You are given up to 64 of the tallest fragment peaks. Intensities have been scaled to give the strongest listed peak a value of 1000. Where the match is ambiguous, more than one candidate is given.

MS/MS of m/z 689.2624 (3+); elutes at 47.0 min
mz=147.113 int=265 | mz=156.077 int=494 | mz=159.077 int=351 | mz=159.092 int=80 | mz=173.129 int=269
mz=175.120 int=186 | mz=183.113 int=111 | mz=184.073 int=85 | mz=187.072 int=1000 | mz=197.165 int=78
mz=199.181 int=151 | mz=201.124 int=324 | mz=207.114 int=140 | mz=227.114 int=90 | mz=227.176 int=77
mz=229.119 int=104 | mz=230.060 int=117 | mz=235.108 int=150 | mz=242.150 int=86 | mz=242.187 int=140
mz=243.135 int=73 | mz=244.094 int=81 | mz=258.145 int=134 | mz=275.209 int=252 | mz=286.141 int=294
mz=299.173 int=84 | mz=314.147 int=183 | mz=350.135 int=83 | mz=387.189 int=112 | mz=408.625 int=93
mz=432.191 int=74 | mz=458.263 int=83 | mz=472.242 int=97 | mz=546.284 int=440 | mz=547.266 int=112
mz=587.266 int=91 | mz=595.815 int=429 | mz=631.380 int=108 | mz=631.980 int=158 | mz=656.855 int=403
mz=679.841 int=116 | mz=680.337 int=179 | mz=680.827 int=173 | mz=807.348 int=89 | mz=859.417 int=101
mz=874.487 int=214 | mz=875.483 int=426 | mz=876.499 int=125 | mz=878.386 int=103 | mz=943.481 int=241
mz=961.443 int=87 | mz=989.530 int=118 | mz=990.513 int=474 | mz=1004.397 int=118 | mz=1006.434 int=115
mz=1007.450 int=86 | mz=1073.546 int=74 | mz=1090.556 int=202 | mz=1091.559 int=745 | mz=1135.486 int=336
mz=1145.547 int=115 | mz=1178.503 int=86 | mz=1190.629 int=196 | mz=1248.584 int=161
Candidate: C(+57.02)NEC(+57.02)DHFVC(+57.02)EQC(+57.02)ISAH (prob. 75%)
Observed mass: 2064.765 Da
Annotation:
* 156.077 = y1
* 314.147 = y3
* 1004.397 = y8
* 408.625 = b6(2+)
* 587.266 = y5
* 227.114 = y2

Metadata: organism=Nematostella vectensis. Sample conditions: material: whole polyps (3 females pooled); strain: North Carolina population; treatment: control (20 °C, normal conditions). The proteins underwent trypsin digestion. Acquisition: HCD on Q Exactive.